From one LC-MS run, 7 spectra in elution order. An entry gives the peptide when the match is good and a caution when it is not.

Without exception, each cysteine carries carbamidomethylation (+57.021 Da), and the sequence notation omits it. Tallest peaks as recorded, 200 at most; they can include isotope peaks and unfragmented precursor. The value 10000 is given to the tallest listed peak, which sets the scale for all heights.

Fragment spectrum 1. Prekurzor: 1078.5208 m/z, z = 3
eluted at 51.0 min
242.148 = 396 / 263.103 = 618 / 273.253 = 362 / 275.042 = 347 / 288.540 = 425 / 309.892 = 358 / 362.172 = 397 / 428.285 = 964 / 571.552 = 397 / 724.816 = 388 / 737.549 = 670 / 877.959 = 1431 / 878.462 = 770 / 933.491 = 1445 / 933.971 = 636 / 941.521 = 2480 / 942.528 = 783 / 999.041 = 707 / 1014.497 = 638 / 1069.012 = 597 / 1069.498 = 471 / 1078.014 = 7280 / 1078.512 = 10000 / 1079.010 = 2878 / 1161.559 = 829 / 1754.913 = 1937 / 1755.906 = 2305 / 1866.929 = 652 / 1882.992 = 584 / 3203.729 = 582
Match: VFDETCEDQLIQPTFVTMHPVETSPLAK isolated at M+1, 40%; VFDETCEDQ(deam)LIQPTFVTMHPVETSPLAK, 10%; VFDETCEDQLIQ(deam)PTFVTMHPVETSPLAK, 5%
A deamidated peptide is hard to tell from a heavier isotope of the unmodified one.
Fragment annotation (top candidate): 242.148 = int(QL); 263.103 = int(FD); 362.172 = b3; 428.285 = y4; 877.959 = y16 2+; 878.462 = y16 2+ isotope; 933.491 = y17-NH3 2+; 941.521 = y9; 942.528 = y9 isotope; 1754.913 = y16; 1755.906 = y16 isotope; 1882.992 = y17

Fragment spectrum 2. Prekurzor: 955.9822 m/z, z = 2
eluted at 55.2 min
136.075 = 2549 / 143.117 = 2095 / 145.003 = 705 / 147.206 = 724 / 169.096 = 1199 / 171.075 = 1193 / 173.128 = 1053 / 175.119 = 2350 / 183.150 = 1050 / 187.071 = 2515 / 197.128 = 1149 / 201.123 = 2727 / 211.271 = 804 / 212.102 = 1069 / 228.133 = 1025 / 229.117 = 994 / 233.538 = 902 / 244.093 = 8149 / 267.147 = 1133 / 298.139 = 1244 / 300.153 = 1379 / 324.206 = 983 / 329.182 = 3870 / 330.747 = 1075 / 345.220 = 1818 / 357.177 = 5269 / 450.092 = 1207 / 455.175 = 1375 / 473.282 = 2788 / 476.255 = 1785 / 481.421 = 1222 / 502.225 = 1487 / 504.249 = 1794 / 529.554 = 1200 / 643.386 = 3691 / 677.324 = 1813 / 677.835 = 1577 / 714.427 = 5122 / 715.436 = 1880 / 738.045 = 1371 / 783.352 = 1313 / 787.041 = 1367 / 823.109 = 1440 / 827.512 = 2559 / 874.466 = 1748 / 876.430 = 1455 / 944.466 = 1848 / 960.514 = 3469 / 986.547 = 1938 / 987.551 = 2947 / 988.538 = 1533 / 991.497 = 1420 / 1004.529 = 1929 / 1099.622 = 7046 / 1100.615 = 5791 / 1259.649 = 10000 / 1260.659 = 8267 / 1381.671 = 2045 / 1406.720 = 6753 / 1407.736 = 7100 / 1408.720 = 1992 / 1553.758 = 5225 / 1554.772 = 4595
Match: DAGLFFCGSQIAGLQGIR isolated at M+1, 99%
Fragment annotation: 175.119 = y1; 187.071 = b2; 244.093 = b3; 329.182 = a4; 345.220 = y3; 357.177 = b4; 455.175 = int(FFC); 473.282 = y4; 504.249 = b5; 643.386 = y6; 714.427 = y7; 715.436 = y7 isotope; 827.512 = y8; 1099.622 = y11; 1259.649 = y12; 1260.659 = y12 isotope; 1406.720 = y13

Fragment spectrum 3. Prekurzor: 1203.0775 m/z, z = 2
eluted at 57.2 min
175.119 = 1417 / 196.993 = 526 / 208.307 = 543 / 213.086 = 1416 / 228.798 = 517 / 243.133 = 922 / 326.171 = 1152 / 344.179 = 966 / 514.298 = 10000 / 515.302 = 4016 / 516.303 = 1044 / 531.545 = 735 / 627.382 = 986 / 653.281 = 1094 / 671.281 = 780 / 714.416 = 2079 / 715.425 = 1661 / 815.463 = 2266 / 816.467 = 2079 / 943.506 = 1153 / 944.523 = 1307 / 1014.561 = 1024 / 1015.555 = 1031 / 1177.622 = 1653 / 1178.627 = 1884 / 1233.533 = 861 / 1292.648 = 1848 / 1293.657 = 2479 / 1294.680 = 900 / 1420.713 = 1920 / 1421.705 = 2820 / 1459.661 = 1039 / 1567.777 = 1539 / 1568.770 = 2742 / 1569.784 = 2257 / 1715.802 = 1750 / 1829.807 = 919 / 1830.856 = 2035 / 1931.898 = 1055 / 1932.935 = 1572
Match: ETLETDFFQDYAQTSIPLER isolated at M+2, 80%; ETLETDFFQ(deam)DYAQTSIPLER isolated at M+1, 15%
A deamidated peptide is hard to tell from a heavier isotope of the unmodified one.
Fragment annotation (top candidate): 175.119 = y1; 213.086 = b2-H2O; 243.133 = int(LE); 326.171 = b3-H2O; 344.179 = b3; 514.298 = y4; 515.302 = y4 isotope; 516.303 = y4 2nd isotope; 627.382 = y5; 671.281 = b6-H2O; 714.416 = y6; 715.425 = y6 isotope; 815.463 = y7; 816.467 = y7 isotope; 1014.561 = y9; 1177.622 = y10; 1178.627 = y10 isotope; 1292.648 = y11; 1293.657 = y11 isotope; 1420.713 = y12; 1421.705 = y12 isotope; 1567.777 = y13; 1568.770 = y13 isotope; 1569.784 = y13 2nd isotope

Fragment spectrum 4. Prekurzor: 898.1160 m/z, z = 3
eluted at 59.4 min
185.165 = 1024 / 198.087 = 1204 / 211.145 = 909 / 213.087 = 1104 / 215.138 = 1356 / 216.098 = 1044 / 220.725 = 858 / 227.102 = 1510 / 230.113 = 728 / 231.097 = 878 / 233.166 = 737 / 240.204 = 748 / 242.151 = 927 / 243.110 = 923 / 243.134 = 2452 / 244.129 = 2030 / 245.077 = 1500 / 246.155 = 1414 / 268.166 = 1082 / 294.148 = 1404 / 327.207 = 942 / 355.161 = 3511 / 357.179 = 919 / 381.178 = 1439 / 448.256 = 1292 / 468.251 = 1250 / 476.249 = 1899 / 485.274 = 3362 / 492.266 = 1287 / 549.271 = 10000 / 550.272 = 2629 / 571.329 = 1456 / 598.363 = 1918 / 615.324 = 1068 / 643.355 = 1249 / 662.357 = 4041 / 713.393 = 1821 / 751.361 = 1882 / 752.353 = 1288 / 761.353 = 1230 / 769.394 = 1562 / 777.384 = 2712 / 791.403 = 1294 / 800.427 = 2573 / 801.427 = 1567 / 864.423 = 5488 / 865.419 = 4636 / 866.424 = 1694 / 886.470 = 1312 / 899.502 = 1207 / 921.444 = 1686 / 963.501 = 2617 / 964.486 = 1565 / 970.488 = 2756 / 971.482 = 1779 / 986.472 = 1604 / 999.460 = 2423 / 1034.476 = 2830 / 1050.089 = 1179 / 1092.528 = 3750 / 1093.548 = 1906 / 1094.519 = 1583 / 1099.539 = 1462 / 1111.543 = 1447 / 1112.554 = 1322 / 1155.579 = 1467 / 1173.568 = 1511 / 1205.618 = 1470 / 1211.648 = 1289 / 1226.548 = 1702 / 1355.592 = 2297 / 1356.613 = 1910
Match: GGTFLLNTVWTPEQINEELPASM(ox)K isolated at M+1, 50%; GGTFLLN(deam)TVWTPEQINEELPASM(ox)K, 40%
A deamidated peptide is hard to tell from a heavier isotope of the unmodified one.
Fragment annotation (top candidate): 198.087 = b3-H2O; 216.098 = b3; 294.148 = y2; 355.161 = int(PEQ); 357.179 = int(INE); 381.178 = y3; 448.256 = a5; 476.249 = b5; 485.274 = y5-CH4SO; 549.271 = y5; 550.272 = y5 isotope; 571.329 = b6-H2O; 662.357 = y6; 751.361 = y13 2+; 791.403 = y7; 886.470 = b9-NH3; 970.488 = y9-CH4SO; 986.472 = y17-NH3 2+; 1034.476 = y9; 1099.539 = y19-H2O 2+

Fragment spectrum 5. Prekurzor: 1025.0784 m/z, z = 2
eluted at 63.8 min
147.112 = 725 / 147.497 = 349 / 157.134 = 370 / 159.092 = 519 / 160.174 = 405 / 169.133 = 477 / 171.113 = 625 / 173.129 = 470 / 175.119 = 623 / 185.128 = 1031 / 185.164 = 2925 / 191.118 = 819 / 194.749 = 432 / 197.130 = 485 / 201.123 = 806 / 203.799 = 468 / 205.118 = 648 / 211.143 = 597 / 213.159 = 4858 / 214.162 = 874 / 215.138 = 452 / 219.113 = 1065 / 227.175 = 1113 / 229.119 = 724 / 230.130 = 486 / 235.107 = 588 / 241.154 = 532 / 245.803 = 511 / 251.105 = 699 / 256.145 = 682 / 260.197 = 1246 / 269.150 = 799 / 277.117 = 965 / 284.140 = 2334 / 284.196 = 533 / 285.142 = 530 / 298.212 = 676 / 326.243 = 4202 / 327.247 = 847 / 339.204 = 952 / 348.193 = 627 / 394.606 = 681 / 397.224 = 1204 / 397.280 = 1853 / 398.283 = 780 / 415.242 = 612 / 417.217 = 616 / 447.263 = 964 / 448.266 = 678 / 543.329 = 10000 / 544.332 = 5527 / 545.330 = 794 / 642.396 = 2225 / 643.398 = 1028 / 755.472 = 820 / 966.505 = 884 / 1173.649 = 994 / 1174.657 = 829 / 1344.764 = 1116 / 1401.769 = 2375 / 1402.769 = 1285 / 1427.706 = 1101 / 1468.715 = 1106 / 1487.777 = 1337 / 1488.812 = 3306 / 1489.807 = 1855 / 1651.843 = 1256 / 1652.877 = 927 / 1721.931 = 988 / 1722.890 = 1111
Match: VILAYSGGLDTTTIVPWLK isolated at M+2, 99%
Fragment annotation: 147.112 = y1; 157.134 = int(LA-CO); 159.092 = immonium W; 169.133 = int(VP-CO); 171.113 = int(GL); 185.128 = int(LA); 185.164 = a2; 197.130 = int(VP); 201.123 = int(LD-CO); 213.159 = b2; 214.162 = b2 isotope; 215.138 = int(TI); 227.175 = int(IL); 229.119 = int(LD); 235.107 = int(AY); 256.145 = int(PW-CO); 260.197 = y2; 284.140 = int(PW); 285.142 = int(PW) isotope; 298.212 = int(ILA); 326.243 = b3; 327.247 = b3 isotope; 348.193 = int(LAY); 397.224 = int(PWL); 397.280 = b4; 398.283 = b4 isotope; 543.329 = y4; 544.332 = y4 isotope; 642.396 = y5; 643.398 = y5 isotope; 755.472 = y6; 1173.649 = y10; 1174.657 = y10 isotope

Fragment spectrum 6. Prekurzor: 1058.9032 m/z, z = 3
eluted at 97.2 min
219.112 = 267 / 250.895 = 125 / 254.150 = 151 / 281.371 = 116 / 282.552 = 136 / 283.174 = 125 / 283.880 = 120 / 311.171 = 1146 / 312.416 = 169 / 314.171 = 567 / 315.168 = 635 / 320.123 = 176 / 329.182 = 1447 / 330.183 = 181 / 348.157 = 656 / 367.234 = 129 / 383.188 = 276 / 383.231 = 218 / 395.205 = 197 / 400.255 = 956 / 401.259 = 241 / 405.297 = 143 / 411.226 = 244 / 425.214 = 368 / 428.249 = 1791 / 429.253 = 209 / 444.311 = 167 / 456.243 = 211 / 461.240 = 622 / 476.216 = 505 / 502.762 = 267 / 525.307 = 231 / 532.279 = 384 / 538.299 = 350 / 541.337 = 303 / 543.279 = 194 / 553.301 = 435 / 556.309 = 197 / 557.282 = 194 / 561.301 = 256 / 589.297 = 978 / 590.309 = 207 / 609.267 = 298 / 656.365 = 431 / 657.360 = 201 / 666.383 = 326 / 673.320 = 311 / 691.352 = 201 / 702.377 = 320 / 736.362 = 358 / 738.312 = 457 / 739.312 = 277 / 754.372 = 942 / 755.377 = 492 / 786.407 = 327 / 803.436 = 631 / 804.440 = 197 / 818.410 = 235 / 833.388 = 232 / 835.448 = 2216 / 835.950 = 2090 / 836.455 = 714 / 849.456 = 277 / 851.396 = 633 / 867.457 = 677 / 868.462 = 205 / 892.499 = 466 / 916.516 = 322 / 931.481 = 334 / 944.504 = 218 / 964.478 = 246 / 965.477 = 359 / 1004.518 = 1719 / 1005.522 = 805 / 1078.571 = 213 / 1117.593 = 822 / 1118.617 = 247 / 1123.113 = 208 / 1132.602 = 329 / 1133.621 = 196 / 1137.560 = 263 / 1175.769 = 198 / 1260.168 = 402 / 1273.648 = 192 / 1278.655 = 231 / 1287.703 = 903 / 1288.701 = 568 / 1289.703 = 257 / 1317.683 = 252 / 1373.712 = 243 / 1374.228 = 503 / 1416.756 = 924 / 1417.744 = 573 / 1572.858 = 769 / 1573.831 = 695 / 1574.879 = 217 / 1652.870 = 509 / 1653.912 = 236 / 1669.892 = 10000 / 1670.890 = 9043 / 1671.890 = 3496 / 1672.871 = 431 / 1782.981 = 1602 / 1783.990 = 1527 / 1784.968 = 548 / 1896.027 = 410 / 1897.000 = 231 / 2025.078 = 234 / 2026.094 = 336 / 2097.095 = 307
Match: ITNVLDFGAFAEIIPGVEGLIHISEISYR isolated at M+1, 99%
Fragment annotation: 219.112 = int(AF); 254.150 = int(PGV); 311.171 = b3-H2O; 314.171 = int(AEI); 315.168 = int(TNV); 320.123 = int(DFG); 329.182 = b3; 330.183 = b3 isotope; 348.157 = int(FAE); 367.234 = int(IPGV); 400.255 = a4; 401.259 = a4 isotope; 411.226 = b4-NH3; 425.214 = y3; 428.249 = b4; 429.253 = b4 isotope; 461.240 = int(FAEI); 502.762 = y8 2+; 538.299 = y4; 541.337 = b5; 553.301 = int(PGVEGL); 656.365 = b6; 736.362 = y6-H2O; 754.372 = y6; 755.377 = y6 isotope; 786.407 = b7-NH3; 803.436 = b7; 804.440 = b7 isotope; 835.448 = y15 2+; 835.950 = y15 2+ isotope; 836.455 = y15 2+ 2nd isotope; 849.456 = y7-H2O; 867.457 = y7; 868.462 = y7 isotope; 931.481 = b9; 1004.518 = y8; 1005.522 = y8 isotope; 1078.571 = b10; 1117.593 = y9; 1278.655 = b12; 1287.703 = y11; 1288.701 = y11 isotope; 1289.703 = y11 2nd isotope; 1373.712 = y25 2+; 1416.756 = y12; 1572.858 = y14; 1652.870 = y15-NH3; 1669.892 = y15; 1670.890 = y15 isotope; 1671.890 = y15 2nd isotope; 1782.981 = y16; 1783.990 = y16 isotope; 1896.027 = y17; 2025.078 = y18; 2026.094 = y18 isotope

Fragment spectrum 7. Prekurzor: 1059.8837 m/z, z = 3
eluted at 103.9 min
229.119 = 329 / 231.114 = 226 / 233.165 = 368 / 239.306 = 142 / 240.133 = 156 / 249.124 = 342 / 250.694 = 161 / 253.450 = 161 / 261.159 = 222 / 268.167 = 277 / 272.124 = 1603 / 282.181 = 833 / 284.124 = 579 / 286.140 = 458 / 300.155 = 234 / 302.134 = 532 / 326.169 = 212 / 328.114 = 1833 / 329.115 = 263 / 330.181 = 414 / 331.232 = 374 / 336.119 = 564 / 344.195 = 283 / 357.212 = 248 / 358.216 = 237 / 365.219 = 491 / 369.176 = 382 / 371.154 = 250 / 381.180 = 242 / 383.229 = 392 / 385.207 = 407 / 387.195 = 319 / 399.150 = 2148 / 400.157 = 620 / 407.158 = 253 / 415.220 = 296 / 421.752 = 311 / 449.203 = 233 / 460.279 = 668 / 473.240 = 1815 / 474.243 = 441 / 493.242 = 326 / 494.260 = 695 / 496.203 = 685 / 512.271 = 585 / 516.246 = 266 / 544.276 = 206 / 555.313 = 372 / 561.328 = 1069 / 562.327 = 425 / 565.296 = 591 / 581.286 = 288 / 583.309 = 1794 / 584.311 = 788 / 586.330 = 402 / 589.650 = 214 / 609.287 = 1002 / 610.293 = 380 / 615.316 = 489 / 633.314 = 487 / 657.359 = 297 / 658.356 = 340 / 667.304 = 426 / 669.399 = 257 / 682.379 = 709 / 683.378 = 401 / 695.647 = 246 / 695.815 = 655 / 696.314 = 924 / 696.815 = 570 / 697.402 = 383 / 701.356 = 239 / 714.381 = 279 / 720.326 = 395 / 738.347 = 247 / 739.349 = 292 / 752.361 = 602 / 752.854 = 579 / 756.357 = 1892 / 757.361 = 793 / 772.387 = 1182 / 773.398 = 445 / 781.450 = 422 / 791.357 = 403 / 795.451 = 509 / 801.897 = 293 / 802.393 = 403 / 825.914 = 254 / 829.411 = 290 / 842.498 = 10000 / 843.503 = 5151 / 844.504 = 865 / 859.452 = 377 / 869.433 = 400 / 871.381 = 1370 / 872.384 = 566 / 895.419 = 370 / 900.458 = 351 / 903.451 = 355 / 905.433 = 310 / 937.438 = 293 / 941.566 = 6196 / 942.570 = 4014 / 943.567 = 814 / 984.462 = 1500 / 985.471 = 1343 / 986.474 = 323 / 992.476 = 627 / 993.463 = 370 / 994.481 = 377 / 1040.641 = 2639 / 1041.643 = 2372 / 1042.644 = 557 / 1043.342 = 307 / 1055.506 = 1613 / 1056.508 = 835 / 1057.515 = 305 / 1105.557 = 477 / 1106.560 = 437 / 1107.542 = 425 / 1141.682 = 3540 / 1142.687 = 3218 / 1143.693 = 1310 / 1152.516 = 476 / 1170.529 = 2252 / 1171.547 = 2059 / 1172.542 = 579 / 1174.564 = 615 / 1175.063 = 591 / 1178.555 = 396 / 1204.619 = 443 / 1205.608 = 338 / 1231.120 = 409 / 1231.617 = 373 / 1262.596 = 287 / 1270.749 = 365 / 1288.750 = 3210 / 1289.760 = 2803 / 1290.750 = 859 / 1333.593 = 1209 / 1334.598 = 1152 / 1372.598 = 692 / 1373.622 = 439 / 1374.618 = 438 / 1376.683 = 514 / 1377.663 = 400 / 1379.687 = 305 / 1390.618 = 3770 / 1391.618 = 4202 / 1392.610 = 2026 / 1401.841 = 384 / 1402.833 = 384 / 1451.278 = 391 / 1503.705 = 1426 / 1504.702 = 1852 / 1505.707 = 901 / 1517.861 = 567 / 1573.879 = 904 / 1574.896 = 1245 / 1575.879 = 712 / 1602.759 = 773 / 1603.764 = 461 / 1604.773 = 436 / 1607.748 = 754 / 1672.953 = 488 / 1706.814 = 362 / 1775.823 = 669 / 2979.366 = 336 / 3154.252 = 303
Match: DPDAPIFDIADYGIVGDLFTVVPALTEAIK isolated at M+2, 85%; PDDAPIFDIADYGIVGDLFTVVPALTEAIK isolated at M+2, 10%
The order of two neighbouring residues is in doubt.
Fragment annotation (top candidate): 229.119 = int(DI); 231.114 = int(FT-H2O); 233.165 = int(IF-CO); 249.124 = int(FT); 261.159 = int(IF); 268.167 = int(VPA); 272.124 = int(VGD); 282.181 = int(API); 284.124 = int(PDA); 286.140 = int(GDL); 300.155 = int(DIA); 302.134 = int(TEA); 328.114 = b3; 329.115 = b3 isotope; 331.232 = y3; 336.119 = int(DYG); 371.154 = a4; 383.229 = int(PALT); 385.207 = int(IVGD); 399.150 = b4; 400.157 = b4 isotope; 407.158 = int(ADYG); 415.220 = int(ALTE); 421.752 = y8 2+; 449.203 = int(DYGI); 460.279 = y4; 473.240 = int(PIFD); 474.243 = int(PIFD) isotope; 494.260 = int(PDAPI); 496.203 = b5; 512.271 = int(PALTE); 561.328 = y5; 562.327 = y5 isotope; 583.309 = int(PALTEA); 584.311 = int(PALTEA) isotope; 609.287 = b6; 610.293 = b6 isotope; 657.359 = int(PIFDIA); 658.356 = int(PIFDIA) isotope; 738.347 = b7-H2O; 739.349 = b7-H2O isotope; 756.357 = b7; 757.361 = b7 isotope; 842.498 = y8; 843.503 = y8 isotope; 844.504 = y8 2nd isotope; 871.381 = b8; 872.384 = b8 isotope; 941.566 = y9; 942.570 = y9 isotope; 943.567 = y9 2nd isotope; 984.462 = b9; 985.471 = b9 isotope; 986.474 = b9 2nd isotope; 1040.641 = y10; 1041.643 = y10 isotope; 1042.644 = y10 2nd isotope; 1055.506 = b10; 1056.508 = b10 isotope; 1057.515 = b10 2nd isotope; 1141.682 = y11; 1142.687 = y11 isotope; 1143.693 = y11 2nd isotope; 1152.516 = b11-H2O; 1170.529 = b11; 1270.749 = y12-H2O; 1288.750 = y12; 1289.760 = y12 isotope; 1333.593 = b12; 1334.598 = b12 isotope; 1372.598 = b13-H2O; 1390.618 = b13; 1391.618 = b13 isotope; 1392.610 = b13 2nd isotope; 1401.841 = y13; 1402.833 = y13 isotope; 1503.705 = b14; 1504.702 = b14 isotope; 1505.707 = b14 2nd isotope; 1573.879 = y15; 1602.759 = b15; 1603.764 = b15 isotope; 1604.773 = b15 2nd isotope; 1672.953 = y16

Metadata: The study covers Anaerostipes caccae and Pseudoramibacter alactolyticus. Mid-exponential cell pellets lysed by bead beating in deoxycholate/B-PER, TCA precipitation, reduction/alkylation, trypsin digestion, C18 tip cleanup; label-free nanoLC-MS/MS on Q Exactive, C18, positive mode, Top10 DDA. The sample: material: cells; time: mid-exponential phase. Cleavage enzyme: trypsin. MS2 spectra: HCD, acquired on Q Exactive.